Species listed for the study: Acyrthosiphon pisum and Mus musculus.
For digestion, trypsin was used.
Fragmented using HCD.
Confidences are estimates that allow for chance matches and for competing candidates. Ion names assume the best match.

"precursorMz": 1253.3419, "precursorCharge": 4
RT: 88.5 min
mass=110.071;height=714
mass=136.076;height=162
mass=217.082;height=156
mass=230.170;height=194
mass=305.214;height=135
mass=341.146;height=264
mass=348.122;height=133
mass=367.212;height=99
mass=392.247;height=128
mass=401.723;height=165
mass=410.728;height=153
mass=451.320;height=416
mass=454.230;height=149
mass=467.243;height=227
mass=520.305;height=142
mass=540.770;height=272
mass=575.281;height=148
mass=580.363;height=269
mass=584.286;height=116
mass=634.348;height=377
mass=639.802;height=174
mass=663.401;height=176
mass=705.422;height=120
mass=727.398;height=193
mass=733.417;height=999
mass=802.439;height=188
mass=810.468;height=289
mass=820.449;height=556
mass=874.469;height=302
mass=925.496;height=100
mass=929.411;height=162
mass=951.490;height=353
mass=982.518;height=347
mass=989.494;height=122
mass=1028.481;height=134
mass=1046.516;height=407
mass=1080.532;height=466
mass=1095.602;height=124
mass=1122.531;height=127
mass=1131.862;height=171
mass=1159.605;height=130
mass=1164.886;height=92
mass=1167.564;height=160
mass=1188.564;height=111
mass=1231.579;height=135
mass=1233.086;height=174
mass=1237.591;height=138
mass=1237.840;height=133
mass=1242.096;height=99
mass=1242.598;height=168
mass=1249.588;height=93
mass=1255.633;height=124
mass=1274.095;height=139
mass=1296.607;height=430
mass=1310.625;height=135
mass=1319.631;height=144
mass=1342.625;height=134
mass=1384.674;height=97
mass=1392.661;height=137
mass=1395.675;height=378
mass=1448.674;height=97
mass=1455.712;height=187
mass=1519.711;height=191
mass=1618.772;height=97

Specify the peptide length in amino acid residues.
The peptide has 39 residues.

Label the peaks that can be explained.
ion	m/z
immonium H	110.071
immonium Y	136.076
internal ES	217.082
whole tag	305.214
internal PEN	341.146
internal SME	348.122
b1	392.247
y1	451.320
internal PENI	454.230
b2	520.305
y2	580.363
b3	634.348
y3-CH4SO	663.401
a4	705.422
y3	727.398
b4	733.417
b5-H2O	802.439
y4-CH4SO	810.468
b5	820.449
y4	874.469
y5-CH4SO	925.496
b6	951.490
y6-CH4SO	982.518
y5	989.494
y6	1046.516
b7	1080.532
y7-CH4SO	1095.602
y7	1159.605
b8	1167.564
y20-CH4SO 2+	1242.096
y20-CH4SO 2+ M+1	1242.598
y8-CH4SO	1255.633
y20 2+	1274.095
b9	1296.607
y21-CH4SO 2+	1310.625
y8	1319.631
y21 2+	1342.625
y9-CH4SO	1384.674
b10	1395.675
y9	1448.674
y10-CH4SO	1455.712
y10	1519.711
y11	1618.772

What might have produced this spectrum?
{"(tmtpro)-SQNVSMESEVYDTPENIVHGSGSQLFDHVAEC(cam)LGDFM(ox)EK(tmtpro)": "near certain, 99%"}

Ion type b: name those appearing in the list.
b1, b2, b3, b4, b5, b6, b7, b8, b9 and b10.

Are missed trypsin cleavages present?
Missed cleavages: none.

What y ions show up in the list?
y1, y2, y3, y4, y5, y6, y7, y8, y9, y10, y11, y20 and y21.

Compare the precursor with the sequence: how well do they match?
The calculated value is m/z 1253.3395, and the resulting error is +1.9 ppm.